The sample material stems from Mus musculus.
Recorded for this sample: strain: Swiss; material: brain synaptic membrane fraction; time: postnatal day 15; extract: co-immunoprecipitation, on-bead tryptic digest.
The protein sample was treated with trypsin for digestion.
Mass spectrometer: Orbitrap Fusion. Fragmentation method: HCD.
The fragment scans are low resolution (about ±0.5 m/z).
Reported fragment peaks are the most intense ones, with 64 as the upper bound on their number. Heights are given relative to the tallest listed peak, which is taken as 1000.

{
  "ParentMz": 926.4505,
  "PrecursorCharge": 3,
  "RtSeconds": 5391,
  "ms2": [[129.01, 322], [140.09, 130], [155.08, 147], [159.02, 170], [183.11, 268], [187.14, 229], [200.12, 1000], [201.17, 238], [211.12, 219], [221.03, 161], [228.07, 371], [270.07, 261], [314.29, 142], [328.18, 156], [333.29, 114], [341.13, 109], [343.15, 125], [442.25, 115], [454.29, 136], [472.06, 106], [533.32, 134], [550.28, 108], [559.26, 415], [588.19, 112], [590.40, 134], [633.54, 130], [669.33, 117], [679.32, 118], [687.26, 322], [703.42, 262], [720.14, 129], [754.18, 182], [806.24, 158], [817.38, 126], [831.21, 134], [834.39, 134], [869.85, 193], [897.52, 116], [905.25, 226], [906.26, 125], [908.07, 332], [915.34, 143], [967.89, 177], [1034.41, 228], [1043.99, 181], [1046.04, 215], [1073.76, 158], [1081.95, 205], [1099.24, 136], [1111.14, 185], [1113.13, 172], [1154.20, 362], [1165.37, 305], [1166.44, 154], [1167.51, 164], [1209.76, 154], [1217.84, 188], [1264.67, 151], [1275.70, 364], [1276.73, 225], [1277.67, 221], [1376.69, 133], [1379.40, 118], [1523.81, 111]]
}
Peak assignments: 333.29 [y3], 559.26 [y5], 1277.67 [y11], 1376.69 [y12], 1523.81 [y13], 908.07 [y16^2+], 1154.20 [y20^2+], 1275.70 [y22^2+], 228.07 [b2], 343.15 [b3], 687.26 [b6], 834.39 [b7], 1167.51 [b10], 211.12 [b2-NH3], 817.38 [b7-NH3], 200.12 [a2], 669.33 [y6-H2O or b6-H2O], 1046.04 [b18^2+ or y18^2+]
Assignment: NIDQSEFEGFSFVNSEFLKPEVKS
Probability correct: 99%
Not ruled out: none in contention
Theoretical neutral mass: 2776.3232 Da | Precursor mass error: +2.3 ppm | Source protein: Isoform Beta-II of Protein kinase C beta type (Prkcb, P68404-2) | Residues: 650-673 | Protein's organism: Mus musculus | Neutral mass: 2776.330 Da | Stretches of unproven order: N1-I2, S5-E6, G9-F10, N14-K19, P20-E21, V22-S24